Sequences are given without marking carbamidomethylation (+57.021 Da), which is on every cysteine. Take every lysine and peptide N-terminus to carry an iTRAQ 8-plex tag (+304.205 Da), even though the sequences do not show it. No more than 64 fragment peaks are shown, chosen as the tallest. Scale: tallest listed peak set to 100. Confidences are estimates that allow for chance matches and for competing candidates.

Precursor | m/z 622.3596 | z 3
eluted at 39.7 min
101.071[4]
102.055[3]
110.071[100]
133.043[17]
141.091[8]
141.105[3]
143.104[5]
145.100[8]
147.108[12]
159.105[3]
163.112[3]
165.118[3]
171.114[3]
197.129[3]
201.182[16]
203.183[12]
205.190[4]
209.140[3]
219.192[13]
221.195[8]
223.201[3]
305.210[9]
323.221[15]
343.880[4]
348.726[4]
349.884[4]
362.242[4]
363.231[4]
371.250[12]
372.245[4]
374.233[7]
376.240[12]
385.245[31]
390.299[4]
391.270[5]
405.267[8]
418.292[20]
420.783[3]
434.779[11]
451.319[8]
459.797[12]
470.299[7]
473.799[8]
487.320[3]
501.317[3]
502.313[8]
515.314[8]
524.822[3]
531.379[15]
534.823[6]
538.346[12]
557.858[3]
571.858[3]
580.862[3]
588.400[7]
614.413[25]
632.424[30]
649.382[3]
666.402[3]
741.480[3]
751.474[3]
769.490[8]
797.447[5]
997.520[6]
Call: ILTHVAEMQSK (prob. 0.99)
Modifications: only the fixed ones; Molecular formula: C68[13C]14H141N21[15N]2O23S; Theoretical neutral mass: 1864.0702 Da; Mass error: -7.1 ppm; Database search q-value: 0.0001; Order not fixed by the main ion series: none
Matched peaks:
451.319,y1
538.346,y2
666.402,y3
797.447,y4
997.520,y6
418.292,b1
531.379,b2
632.424,b3
769.490,b4
385.245,b4^2
434.779,b5^2
470.299,b6^2
534.823,b7^2
649.382,y3-NH3
614.413,b3-H2O
751.474,b4-H2O
376.240,b4-H2O^2
390.299,a1
101.071,imm(Q)
102.055,imm(E)
110.071,imm(H)
305.210,intact tag

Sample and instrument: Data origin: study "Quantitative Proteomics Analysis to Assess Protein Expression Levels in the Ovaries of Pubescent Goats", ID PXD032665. The biological source of the sample is Capra hircus. Recorded for this sample: strain: Anhui white goat; material: ovary; itraq mix: prepubertal and pubertal ovaries. Cleaved with trypsin. Instrument used: Q Exactive HF.